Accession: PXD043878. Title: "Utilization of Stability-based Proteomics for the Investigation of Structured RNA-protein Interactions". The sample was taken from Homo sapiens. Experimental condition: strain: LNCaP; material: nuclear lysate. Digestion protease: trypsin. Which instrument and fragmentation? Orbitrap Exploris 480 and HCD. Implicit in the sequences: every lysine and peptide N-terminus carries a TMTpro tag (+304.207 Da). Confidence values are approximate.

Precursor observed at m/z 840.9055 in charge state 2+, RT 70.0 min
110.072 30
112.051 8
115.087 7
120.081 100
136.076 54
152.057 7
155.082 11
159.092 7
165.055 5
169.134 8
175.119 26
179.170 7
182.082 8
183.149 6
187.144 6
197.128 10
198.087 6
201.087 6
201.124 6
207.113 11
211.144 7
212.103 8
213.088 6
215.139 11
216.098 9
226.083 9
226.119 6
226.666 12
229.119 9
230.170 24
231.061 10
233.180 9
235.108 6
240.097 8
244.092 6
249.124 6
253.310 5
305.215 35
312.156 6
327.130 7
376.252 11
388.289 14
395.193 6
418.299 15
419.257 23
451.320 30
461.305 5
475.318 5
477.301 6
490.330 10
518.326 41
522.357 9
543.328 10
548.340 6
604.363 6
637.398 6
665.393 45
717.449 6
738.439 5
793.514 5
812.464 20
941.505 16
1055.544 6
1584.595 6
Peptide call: NVFFENTIDDY
Confidence: confident, 99%
Molecular formula: C71[13C]7H110N14[15N]2O25
Intensity explained: 43%
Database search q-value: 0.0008
Protein: Protein SCAI (SCAI, Q8N9R8)
Precursor neutral mass: 1679.796 Da
Order taken from the database: T7-D10
Ions assigned:
ion	m/z
F immonium	120.081
Y immonium	136.076
b3	665.393
b2	518.326
cleaved tag	305.215
b1	419.257
b4	812.464
b5	941.505
a2	490.330
y1	182.082
a3	637.398
b6	1055.544